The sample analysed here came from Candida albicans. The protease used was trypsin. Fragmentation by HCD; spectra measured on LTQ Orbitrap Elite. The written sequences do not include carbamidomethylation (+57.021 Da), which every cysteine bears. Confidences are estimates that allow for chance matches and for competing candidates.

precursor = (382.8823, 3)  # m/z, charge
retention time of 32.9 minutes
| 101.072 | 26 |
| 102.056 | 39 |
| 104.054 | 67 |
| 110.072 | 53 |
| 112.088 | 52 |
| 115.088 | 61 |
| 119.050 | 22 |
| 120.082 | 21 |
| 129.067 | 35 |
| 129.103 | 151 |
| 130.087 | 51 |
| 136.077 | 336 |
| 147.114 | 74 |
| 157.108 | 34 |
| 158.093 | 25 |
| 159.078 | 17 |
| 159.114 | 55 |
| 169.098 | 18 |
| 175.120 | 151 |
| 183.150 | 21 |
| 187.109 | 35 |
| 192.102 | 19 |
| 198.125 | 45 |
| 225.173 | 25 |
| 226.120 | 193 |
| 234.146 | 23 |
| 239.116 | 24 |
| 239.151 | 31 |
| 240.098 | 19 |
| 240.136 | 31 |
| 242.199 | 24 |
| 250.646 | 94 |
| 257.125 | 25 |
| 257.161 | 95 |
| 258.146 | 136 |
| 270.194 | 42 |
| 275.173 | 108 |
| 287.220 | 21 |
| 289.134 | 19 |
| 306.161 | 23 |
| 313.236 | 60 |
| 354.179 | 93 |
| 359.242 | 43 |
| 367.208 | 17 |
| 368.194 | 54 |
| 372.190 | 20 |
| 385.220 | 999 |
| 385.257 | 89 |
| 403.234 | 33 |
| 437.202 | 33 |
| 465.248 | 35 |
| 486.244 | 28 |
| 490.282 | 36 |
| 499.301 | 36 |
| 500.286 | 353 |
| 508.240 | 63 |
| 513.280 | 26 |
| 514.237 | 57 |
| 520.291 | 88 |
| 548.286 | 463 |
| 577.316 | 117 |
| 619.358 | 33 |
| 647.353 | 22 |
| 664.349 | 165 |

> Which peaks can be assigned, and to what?
101.072 is imm. Q; 112.088 is imm. R-NH3; 129.103 is y1-H2O+; 130.087 is y1-NH3+; 136.077 is imm. Y; 147.114 is y1+; 198.125 is internal-PQ-CO; 226.120 is internal-PQ; 242.199 is a2+; 250.646 is y4++; 257.125 is internal-QQ; 257.161 is y2-H2O+; 258.146 is y2-NH3+; 270.194 is b2+; 275.173 is y2+; 354.179 is internal-PQQ; 367.208 is b3-H2O+; 368.194 is b3-NH3+; 385.220 is b3+; 403.234 is y3+; 500.286 is y4+; 520.291 is a4+; 548.286 is b4+; 619.358 is a5+; 647.353 is b5+

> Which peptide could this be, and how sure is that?
#1 RIDYVPQQK (prob. 99%)

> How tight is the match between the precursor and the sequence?
Calculation gives m/z 382.8804, hence an error of +5.0 ppm.

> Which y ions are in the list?
y1, y2, y3 and y4.

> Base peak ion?
For m/z 385.220, the assignment is b3+: the first 3 residues (RID), charge 1+.